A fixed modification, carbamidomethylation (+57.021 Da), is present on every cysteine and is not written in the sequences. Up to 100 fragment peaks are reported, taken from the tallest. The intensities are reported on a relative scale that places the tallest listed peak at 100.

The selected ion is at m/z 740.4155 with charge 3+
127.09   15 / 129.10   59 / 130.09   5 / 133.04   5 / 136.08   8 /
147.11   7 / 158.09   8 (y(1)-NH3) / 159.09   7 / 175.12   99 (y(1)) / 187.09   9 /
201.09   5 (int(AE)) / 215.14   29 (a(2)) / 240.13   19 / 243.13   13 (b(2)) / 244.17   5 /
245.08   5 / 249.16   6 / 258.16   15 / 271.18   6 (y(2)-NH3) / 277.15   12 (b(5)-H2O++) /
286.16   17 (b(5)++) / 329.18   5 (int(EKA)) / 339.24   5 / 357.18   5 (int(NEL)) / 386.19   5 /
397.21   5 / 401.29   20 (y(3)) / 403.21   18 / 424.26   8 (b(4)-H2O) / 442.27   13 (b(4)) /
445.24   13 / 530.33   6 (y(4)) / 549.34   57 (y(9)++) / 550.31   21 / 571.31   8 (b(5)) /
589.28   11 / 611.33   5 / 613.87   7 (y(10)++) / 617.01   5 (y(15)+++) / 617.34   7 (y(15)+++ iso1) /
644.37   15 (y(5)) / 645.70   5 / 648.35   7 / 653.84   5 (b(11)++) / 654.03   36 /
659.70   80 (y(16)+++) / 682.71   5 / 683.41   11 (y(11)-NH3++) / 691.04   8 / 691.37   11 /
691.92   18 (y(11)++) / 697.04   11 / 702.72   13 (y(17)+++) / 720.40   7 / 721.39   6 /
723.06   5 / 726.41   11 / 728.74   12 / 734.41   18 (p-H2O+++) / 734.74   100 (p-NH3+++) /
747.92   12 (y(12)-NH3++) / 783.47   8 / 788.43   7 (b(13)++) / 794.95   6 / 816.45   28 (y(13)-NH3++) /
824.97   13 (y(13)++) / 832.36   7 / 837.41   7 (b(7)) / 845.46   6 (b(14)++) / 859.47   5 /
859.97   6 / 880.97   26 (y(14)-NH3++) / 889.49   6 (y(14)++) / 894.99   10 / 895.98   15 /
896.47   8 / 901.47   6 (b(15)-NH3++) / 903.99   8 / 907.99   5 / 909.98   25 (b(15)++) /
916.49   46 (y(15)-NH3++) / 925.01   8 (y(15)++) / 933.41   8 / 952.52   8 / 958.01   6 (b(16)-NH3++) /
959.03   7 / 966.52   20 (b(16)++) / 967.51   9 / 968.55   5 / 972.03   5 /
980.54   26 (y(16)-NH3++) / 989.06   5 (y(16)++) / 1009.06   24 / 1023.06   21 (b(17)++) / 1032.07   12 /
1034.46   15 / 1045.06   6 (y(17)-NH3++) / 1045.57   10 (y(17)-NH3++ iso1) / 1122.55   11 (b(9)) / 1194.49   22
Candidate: LEKAEHERELALRNELIR (prob. 99%)
Chemical formula: C95H163N31O30
Calculated mass: 2218.2182 Da
Mass error: +2.9 ppm
Bonds covered: 14 of 17
Observed mass: 2218.225 Da

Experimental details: Organism: Homo sapiens. Conditions of this sample: clinical group: histologically normal; time: fetal; material: liver; extract: basic reversed-phase peptide fractionation; method: basic reversed-phase fractionation, LTQ Orbitrap Elite; fraction: 21. Protein digestion was performed with trypsin. Dissociation method: HCD.